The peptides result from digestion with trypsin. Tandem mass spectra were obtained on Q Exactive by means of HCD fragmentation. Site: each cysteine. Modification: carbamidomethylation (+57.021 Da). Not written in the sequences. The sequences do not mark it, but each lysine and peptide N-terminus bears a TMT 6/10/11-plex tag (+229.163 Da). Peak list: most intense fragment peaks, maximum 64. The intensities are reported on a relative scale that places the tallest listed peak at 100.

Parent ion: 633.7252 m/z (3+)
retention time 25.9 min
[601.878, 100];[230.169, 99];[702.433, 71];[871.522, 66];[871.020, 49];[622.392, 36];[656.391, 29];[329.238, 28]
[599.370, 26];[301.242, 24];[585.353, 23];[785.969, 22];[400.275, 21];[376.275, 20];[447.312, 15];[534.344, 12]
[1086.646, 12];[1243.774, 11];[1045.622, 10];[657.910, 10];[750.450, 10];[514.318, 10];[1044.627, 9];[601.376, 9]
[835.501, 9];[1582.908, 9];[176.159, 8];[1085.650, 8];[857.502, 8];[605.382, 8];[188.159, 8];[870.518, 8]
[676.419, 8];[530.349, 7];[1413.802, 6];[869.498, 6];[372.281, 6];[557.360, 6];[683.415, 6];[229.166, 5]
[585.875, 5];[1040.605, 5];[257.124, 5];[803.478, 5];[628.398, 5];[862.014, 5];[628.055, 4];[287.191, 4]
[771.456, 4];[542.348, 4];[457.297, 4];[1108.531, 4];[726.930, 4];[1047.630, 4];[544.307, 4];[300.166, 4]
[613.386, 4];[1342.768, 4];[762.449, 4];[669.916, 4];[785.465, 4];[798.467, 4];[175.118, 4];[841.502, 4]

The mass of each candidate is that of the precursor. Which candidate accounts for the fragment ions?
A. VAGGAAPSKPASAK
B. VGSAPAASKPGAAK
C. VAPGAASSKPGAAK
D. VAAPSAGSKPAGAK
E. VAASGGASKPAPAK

Best fit: A
Matched b and y ions: 21 for A, 6 for B, 8 for C, 8 for D and 8 for E.

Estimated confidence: 99%
Fragment annotation: 376.275: y1; 447.312: y2; 534.344: y3; 605.382: y4; 702.433: y5; 530.349: y6^2+; 1243.774: y8; 622.392: y8^2+; 657.910: y9^2+; 750.450: y12^2+; 785.969: y13^2+; 329.238: b1; 400.275: b2; 457.297: b3; 514.318: b4; 585.353: b5; 656.391: b6; 599.370: b9^2+; 683.415: b11^2+; 726.930: b12^2+; 762.449: b13^2+; 613.386: y8-H2O^2+; 301.242: a1; 372.281: a2; 557.360: a5; 628.398: a6; 628.055: prec-NH3^3+; 257.124: internal-AGGA; 542.348: internal-PSK; 230.169: whole tag